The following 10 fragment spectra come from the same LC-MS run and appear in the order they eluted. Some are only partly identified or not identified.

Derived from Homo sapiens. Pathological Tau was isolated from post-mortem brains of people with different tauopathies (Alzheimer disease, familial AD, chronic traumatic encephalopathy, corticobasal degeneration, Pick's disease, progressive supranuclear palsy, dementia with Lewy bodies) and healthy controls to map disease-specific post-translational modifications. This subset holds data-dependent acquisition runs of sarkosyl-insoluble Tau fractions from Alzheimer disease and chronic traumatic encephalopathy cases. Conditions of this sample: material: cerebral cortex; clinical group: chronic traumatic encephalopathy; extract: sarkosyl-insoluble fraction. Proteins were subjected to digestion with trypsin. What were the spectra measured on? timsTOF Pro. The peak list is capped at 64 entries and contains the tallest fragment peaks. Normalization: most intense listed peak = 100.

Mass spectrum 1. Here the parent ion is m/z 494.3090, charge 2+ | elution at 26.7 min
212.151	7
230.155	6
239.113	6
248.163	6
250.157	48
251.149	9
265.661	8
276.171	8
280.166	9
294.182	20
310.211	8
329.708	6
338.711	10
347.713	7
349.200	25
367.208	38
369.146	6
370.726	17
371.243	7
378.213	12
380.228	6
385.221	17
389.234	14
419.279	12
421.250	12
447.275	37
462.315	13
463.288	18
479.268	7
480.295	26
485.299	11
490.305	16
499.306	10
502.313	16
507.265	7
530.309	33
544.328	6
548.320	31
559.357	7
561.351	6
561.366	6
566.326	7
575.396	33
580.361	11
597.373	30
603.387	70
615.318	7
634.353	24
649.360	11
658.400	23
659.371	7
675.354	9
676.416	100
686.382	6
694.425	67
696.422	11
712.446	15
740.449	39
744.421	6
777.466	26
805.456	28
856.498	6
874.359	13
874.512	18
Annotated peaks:
  676.416 y(6)-H2O
  603.387 b(6)
  694.425 y(6)
  740.449 b(7)
  367.208 y(3)-H2O
  447.275 PVIH internal
  575.396 a(6)
  548.320 PVIHT internal
  597.373 y(5)
  480.295 y(4)-H2O
  777.466 y(7)
  294.182 b(3)
  874.512 y(8)
  370.726 b(7)^2+
  385.221 y(3)
  490.305 b(5)
  712.446 a(7)
  389.234 y(7)^2+
  421.250 b(8)^2+
  485.299 prec-H2O^2+
  338.711 y(6)-H2O^2+
  280.166 T(-h2o)PV internal
  251.149 IH internal
  276.171 b(3)-H2O
  310.211 PVI internal
  347.713 y(6)^2+
  380.228 y(7)-H2O^2+
  856.498 y(8)-H2O
  248.163 y(2)
  239.113 HT internal
Candidates:
- IPT(-h2o)PVIHTK (likely, 75%)
- IPTPVIHT(-h2o)K (long shot, 10%)
- another sequence or form (long shot, 15%)
Precursor neutral mass: 986.603 Da

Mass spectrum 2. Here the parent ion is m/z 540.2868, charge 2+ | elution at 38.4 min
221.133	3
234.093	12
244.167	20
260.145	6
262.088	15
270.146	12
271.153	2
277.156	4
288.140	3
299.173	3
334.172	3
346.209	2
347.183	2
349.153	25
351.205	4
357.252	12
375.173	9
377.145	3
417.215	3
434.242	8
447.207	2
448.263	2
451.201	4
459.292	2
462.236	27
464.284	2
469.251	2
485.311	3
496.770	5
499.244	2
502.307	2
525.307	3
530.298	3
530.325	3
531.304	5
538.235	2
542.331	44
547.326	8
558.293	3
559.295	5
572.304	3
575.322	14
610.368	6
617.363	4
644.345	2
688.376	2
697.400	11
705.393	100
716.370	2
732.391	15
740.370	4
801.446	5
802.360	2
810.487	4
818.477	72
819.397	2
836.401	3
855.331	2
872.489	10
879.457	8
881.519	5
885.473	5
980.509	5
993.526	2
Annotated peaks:
  705.393 y(6)
  818.477 y(7)
  542.331 y(5)
  462.236 LYGQ internal
  349.153 YGQ internal
  244.167 y(2)
  262.088 b(2)
  234.093 a(2)
  357.252 y(3)
  375.173 b(3)
  260.145 C(pam)L-CO internal
  496.770 y(8)^2+
  801.446 y(7)-NH3
  451.201 C(pam)LY internal
  277.156 LY internal
  485.311 y(4)
  525.307 y(5)-NH3
  836.401 b(7)
  299.173 GQL internal
  288.140 C(pam)L internal
  688.376 y(6)-NH3
  538.235 b(4)
Candidates:
- SC(pam)LYGQLPK (near certain, 99%)
Cleavages seen: 7 of 8
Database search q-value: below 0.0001
Precursor neutral mass: 1078.559 Da
Specificity: one end was not made by the enzyme
Order taken from the database: P8-K9

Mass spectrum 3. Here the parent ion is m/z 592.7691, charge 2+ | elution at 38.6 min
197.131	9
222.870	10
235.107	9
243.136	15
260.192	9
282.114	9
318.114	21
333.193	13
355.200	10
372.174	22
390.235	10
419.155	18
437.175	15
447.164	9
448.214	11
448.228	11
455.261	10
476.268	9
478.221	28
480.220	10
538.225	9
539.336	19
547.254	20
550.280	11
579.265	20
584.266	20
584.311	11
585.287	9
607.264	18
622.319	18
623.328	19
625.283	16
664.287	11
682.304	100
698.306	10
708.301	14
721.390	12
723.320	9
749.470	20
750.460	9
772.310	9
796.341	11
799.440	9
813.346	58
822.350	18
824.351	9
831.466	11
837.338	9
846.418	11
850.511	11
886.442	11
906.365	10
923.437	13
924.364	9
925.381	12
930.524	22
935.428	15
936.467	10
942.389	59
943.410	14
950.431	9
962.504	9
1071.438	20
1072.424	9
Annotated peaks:
  682.304 y(6)
  942.389 y(8)
  813.346 y(7)
  478.221 y(4)
  372.174 b(3)
  318.114 EMG internal
  1071.438 y(9)
  625.283 y(5)
  243.136 b(2)
  333.193 GFK internal
  664.287 y(6)-H2O
  950.431 b(8)
Candidates:
- LEEMGFKDTD (near certain, 99%)
Cleavages seen: 7 of 9
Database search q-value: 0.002
Precursor neutral mass: 1183.524 Da
Specificity: one end was not made by the enzyme
Order taken from the database: K7-D8, T9-D10

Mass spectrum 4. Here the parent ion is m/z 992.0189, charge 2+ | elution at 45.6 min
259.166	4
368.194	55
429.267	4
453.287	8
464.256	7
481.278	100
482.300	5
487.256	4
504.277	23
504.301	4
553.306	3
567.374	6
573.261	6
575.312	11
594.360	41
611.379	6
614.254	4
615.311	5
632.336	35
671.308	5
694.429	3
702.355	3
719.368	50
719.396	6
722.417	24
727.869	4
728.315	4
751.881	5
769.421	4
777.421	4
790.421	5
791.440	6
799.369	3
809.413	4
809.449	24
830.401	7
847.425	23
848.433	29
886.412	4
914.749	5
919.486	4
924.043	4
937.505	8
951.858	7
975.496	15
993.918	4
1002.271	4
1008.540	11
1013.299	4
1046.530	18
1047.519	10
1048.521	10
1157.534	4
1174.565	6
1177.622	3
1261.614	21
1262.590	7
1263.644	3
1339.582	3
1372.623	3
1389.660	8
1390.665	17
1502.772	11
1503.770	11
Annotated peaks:
  481.278 b(5)
  368.194 b(4)
  719.368 y(7)
  594.360 b(6)
  632.336 y(6)
  722.417 b(7)
  809.449 b(8)
  847.425 y(8)
  504.277 y(4)
  1261.614 y(12)
  1046.530 y(10)
  975.496 y(9)
  1503.770 y(14) isotope
  1008.540 b(10)
  1502.772 y(14)
  575.312 y(5)
  937.505 b(9)
  1389.660 y(13)
  464.256 b(5)-NH3
  830.401 y(8)-NH3
  1174.565 y(11)
  791.440 b(8)-H2O
  615.311 y(6)-NH3
  751.881 y(14)^2+
  919.486 b(9)-H2O
  1157.534 y(11)-NH3
  487.256 y(4)-NH3
  702.355 y(7)-NH3
  1372.623 y(13)-NH3
Candidates:
- (+26)-AAAQLLQSQAQQSGAQQTK (very likely, 90%)
Cleavages seen: 12 of 18
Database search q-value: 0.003
Precursor neutral mass: 1982.023 Da
Order taken from the database: A1-Q4, Q16-K19

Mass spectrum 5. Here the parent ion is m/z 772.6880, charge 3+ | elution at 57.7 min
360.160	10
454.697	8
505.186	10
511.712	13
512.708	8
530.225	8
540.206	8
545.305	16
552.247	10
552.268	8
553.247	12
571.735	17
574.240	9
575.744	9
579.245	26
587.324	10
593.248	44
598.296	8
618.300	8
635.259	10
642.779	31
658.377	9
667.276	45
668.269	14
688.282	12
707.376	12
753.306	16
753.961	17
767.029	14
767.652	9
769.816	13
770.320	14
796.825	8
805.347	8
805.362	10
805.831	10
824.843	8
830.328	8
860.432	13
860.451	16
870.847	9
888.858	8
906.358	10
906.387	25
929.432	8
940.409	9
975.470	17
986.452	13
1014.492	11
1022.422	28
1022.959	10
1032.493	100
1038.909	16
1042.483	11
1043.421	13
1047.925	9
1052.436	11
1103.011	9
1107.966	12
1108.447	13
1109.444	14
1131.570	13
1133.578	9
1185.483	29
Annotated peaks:
  1032.493 y(9)
  667.276 b(6)
  593.248 b(11)^2+
  642.779 b(12)^2+
  1185.483 b(11)
  1022.422 b(10)
  975.470 y(8)
  545.305 y(4)
  860.451 y(7)
  1131.570 y(10)
  511.712 b(10)^2+
  1014.492 y(9)-H2O
  552.247 b(5)
  658.377 y(5)
  454.697 b(9)^2+
Candidates:
- DEHGIDPSGNYVGDSDLQLER (near certain, 99%)
Cleavages seen: 10 of 20
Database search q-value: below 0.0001
Precursor neutral mass: 2315.042 Da
Specificity: one end was not made by the enzyme
Order taken from the database: D1-I5, P7-G9, S15-D16, Q18-R21

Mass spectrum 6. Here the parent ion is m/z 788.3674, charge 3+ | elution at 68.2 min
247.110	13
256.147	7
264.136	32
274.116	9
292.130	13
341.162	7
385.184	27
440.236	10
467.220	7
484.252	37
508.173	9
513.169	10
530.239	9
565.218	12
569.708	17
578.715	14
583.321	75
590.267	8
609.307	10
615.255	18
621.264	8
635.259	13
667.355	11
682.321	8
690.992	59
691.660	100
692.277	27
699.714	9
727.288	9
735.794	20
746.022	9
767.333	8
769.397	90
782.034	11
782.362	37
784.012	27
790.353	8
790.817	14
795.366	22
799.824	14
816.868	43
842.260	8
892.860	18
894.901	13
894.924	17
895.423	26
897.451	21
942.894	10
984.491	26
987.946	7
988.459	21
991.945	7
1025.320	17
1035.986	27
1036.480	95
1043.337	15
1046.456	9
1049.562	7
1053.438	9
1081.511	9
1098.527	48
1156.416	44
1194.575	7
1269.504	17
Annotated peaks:
  1036.480 y(17)^2+
  816.868 y(13)^2+
  782.362 prec-H2O^3+
  264.136 a(2)
  895.423 y(15)^2+ isotope
  615.255 b(5)-NH3
  894.924 y(15)^2+
  292.130 b(2)
  667.355 PWGVVQ internal
  274.116 b(2)-H2O
  682.321 y(5)
  767.333 y(12)^2+
  987.946 y(16)^2+
  341.162 PWG internal
  467.220 y(7)^2+
Candidates:
- QYPWGVVQVEN(deam)ENHC(pam)DFVK (toss-up, 40%)
- QYPWGVVQ(deam)VENENHC(pam)DFVK (long shot, 25%)
- QYPWGVVQVENEN(deam)HC(pam)DFVK (long shot, 20%)
- another sequence or form (long shot, 15%)
Precursor neutral mass: 2362.080 Da

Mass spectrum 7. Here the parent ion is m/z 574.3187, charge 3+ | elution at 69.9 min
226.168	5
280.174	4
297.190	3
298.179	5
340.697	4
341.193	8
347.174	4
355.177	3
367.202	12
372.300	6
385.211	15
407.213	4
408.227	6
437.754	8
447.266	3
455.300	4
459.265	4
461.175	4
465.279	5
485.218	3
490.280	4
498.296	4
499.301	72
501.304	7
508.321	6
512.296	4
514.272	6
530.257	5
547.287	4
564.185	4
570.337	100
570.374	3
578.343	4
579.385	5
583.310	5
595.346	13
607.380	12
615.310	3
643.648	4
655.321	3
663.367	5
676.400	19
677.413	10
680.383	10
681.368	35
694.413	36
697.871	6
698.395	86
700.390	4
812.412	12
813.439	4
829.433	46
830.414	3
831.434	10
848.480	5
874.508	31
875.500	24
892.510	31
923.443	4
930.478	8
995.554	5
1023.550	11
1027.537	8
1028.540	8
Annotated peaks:
  570.337 y(6)
  698.395 y(7)
  499.301 y(5)
  829.433 y(8)
  694.413 b(7)
  681.368 y(7)-NH3
  892.510 b(9)
  874.508 b(9)-H2O
  676.400 b(7)-H2O
  385.211 PSLS internal
  595.346 PLPSLS internal
  812.412 y(8)-NH3
  607.380 b(6)
  1023.550 b(10)
  680.383 y(7)-H2O
  930.478 y(9)
  341.193 y(7)-NH3^2+
  1027.537 y(10)
  1028.540 y(10) isotope
  514.272 y(10)^2+
  995.554 a(10)
  583.310 PSLSPT internal
  579.385 a(6)
  340.697 y(7)-H2O^2+
Candidates:
- VPLPSLSPTMQAGT(-h2o)IAR (long shot, 35%)
- another sequence or form (likely, 65%)
Precursor neutral mass: 1719.934 Da

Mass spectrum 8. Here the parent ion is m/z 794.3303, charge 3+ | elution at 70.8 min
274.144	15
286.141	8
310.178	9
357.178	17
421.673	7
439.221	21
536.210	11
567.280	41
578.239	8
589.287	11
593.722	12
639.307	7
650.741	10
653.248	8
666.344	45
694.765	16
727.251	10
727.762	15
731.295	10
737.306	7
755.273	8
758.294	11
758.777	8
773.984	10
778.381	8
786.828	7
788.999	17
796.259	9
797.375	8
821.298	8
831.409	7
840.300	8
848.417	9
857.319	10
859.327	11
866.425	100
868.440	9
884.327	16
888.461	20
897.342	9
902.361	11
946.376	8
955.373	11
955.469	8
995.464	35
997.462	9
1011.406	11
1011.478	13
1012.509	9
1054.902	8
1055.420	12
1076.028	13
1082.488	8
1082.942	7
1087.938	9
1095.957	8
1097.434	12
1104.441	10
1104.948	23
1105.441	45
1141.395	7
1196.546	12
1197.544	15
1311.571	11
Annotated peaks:
  866.425 y(7)
  666.344 y(5)
  1105.441 y(18)^2+ isotope
  567.280 y(4)
  995.464 y(8)
  1104.948 y(18)^2+
  439.221 y(3)
  357.178 EVQ internal
  884.327 b(8)
  274.144 b(3)
  1197.544 y(10) isotope
  1196.546 y(10)
  589.287 b(6)
  1311.571 y(11)
  310.178 y(2)
  848.417 y(7)-H2O
  840.300 y(13)^2+
  1095.957 y(18)-H2O^2+
  1082.488 y(9)
Candidates:
- TATSLDLEWDNSEAEVQEYK and an iron(III) ion in place of three protons (+52.911 Da), position not fixed by the fragments (very likely, 90%)
Precursor neutral mass: 2379.969 Da

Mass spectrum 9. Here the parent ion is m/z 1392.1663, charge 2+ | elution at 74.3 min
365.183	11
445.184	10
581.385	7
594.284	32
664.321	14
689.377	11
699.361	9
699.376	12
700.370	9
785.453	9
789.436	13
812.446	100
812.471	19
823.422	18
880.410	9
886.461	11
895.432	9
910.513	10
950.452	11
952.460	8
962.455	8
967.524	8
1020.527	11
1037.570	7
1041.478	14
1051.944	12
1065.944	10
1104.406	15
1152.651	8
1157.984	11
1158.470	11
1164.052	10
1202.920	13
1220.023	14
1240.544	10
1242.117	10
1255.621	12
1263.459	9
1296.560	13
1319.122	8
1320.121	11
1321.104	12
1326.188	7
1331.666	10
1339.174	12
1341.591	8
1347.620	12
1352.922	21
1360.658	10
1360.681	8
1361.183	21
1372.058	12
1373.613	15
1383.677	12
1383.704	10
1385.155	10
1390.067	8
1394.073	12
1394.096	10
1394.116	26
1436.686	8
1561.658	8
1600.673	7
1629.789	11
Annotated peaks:
  812.446 b(7)
  594.284 y(6)
  1020.527 b(10)-NH3
  365.183 y(3)
  1158.470 y(12)
  886.461 y(10)-CH4SO
  950.452 y(10)
  1164.052 y(23)^2+
  699.361 b(6)
  880.410 b(16)-NH3^2+
  1319.122 b(26)^2+
  1037.570 b(10)
Candidates:
- VLEDNKLPGAIC(pam)SLTC(triox)GGADIGTAM(ox)AK (toss-up, 40%)
- another sequence or form (toss-up, 60%)
Precursor neutral mass: 2782.318 Da

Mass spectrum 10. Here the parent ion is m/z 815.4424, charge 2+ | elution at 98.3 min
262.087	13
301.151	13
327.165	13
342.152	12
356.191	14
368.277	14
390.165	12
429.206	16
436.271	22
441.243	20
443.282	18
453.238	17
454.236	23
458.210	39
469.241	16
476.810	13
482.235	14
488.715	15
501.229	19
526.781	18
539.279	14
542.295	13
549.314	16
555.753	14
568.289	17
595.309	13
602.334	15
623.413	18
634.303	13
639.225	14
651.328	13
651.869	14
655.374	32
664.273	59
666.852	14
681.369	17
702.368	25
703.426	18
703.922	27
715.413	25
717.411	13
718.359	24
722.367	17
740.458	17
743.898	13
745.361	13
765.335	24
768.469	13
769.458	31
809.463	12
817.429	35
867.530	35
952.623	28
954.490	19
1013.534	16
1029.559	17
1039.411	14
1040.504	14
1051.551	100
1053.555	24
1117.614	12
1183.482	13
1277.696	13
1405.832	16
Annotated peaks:
  664.273 y(6)
  867.530 b(10)
  655.374 b(8)
  429.206 b(6)
  768.469 b(9)
  542.295 b(7)
Candidates:
- SGVAGGILLVVPNVM(ox)GM (likely, 65%)
- SGVAGGILLVVP(ox)NVMGM (long shot, 10%)
- another sequence or form (long shot, 25%)
Precursor neutral mass: 1628.870 Da